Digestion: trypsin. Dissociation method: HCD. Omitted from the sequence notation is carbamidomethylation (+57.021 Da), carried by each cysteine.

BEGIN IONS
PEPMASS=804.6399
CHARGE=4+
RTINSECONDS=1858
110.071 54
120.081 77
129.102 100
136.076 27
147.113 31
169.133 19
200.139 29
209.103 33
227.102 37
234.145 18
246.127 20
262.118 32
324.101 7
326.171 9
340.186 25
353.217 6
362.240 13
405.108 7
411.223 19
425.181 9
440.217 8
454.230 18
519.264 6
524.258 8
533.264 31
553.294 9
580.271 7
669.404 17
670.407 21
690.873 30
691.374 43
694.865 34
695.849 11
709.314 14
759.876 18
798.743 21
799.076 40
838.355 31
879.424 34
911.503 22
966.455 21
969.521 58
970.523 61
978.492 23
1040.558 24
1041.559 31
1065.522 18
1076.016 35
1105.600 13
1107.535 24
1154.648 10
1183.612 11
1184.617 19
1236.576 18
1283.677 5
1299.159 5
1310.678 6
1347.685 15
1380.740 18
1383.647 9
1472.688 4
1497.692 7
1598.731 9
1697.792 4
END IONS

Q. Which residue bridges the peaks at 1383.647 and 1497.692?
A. Observed 114.045, residue mass 114.043, matched to asparagine (N).

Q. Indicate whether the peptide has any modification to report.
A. Negative.

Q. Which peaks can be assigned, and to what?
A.
147.11  y1
234.15  y2
362.24  y3
879.42  y7
440.22  y7 2+
978.49  y8
1107.54  y9
1236.58  y10
1383.65  y11
1497.69  y12
1598.73  y13
1697.79  y14
1076.02  y18 2+
209.10  b2
580.27  b5
709.31  b6
838.36  b7
966.46  b8
1065.52  b9
533.26  b9 2+
695.85  b12 2+
759.88  b13 2+
129.10  y1-H2O
524.26  b9-H2O 2+
326.17  int(PVE)
405.11  int(CDE)
454.23  int(PVEQ)
553.29  int(PVEQV)
110.07  immonium H
120.08  immonium F

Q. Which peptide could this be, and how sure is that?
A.
1) HALEEEEKVPVEQVTNFEEVCDEIKSK [99%]

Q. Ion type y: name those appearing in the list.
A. y1, y2, y3, y7, y8, y9, y10, y11, y12, y13, y14 and y18.